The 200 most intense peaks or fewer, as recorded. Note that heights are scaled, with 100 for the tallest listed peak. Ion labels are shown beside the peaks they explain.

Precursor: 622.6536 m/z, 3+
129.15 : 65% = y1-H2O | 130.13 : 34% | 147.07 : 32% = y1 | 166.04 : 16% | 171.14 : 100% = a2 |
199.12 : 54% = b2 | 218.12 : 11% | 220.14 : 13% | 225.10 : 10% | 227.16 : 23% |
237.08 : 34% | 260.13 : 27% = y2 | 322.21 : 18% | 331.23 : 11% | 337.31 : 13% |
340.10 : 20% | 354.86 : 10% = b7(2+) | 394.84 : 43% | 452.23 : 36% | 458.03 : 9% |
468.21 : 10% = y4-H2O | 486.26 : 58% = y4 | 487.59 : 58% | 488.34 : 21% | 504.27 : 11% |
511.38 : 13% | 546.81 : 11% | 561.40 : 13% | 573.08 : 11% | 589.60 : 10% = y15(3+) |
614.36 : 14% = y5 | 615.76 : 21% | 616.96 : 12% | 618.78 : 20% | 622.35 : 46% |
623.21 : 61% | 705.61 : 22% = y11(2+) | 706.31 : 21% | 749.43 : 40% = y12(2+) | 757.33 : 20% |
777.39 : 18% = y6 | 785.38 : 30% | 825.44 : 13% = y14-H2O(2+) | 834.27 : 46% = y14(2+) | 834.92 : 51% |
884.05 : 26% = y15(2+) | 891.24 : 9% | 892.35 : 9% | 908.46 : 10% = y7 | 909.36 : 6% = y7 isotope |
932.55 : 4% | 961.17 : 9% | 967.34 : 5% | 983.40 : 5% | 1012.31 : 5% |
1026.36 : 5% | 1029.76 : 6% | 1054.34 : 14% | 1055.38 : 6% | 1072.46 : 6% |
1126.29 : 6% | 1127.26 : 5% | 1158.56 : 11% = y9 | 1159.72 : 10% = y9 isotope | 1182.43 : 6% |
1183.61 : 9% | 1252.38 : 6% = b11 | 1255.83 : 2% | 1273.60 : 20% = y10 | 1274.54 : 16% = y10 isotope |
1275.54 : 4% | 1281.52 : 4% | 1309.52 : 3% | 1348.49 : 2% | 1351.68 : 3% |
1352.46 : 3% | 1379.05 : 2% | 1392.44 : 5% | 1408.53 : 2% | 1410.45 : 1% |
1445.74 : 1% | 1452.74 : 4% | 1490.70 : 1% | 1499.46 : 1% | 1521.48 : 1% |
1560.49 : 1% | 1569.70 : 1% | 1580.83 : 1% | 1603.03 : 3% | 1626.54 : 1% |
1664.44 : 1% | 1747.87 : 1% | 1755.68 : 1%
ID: VVVASHDSYMYKPELK, 99%
Mods: none
Chemical formula: C85H132N20O25S
Mass error: -0.2 ppm
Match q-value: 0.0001
Species: Xenopus laevis
Stretches of unproven order: V3-A4, S8-Y9, P13-E14

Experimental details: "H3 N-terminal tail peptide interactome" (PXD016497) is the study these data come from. The biological material was derived from Xenopus laevis. Conditions of this sample: material: egg extract; extract: biotinylated H3.3 N-terminal tail peptide pull-down, streptavidin beads. The protease here was trypsin. The spectra come from Orbitrap Fusion, and fragmentation was by HCD. Fragments were measured at unit resolution, so match them within 0.5 m/z.